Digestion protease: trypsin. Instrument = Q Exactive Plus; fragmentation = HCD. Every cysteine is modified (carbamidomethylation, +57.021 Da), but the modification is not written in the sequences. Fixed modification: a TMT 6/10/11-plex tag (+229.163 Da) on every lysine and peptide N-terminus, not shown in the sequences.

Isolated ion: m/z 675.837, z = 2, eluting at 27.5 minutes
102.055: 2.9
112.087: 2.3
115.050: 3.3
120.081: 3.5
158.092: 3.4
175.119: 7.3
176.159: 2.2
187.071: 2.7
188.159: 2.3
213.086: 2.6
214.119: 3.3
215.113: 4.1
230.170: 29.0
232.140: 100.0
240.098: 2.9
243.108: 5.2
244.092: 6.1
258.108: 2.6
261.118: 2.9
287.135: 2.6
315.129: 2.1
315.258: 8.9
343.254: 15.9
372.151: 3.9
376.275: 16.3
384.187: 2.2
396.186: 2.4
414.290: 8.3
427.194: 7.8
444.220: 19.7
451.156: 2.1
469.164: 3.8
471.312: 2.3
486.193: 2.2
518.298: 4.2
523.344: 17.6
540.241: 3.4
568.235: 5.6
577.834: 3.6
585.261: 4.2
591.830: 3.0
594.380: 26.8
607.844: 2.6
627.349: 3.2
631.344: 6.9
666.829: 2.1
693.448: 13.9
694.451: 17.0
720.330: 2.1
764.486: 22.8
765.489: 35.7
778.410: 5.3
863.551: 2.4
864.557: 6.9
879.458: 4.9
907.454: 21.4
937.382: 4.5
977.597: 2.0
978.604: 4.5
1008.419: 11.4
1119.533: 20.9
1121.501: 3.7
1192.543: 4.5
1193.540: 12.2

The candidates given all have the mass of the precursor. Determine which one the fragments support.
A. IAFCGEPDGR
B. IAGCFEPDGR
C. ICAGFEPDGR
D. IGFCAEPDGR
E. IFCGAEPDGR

IAGCFEPDGR, candidate B. The b and y ions that match come to 11 for A, 14 for B, 11 for C, 9 for D and 9 for E.

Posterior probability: 99%
Assignments: 175.119 is y1 | 232.140 is y2 | 444.220 is y4 | 287.135 is y5(2+) | 720.330 is y6 | 937.382 is y8 | 1008.419 is y9 | 343.254 is b1 | 414.290 is b2 | 471.312 is b3 | 631.344 is b4 | 778.410 is b5 | 907.454 is b6 | 1119.533 is b8 | 158.092 is y1-NH3 | 215.113 is y2-NH3 | 427.194 is y4-NH3 | 315.258 is a1 | 879.458 is a6 | 666.829 is precursor-H2O(2+) | 213.086 is PD internal | 102.055 is imm E | 112.087 is imm R-NH3 | 120.081 is imm F | 230.170 is tag ion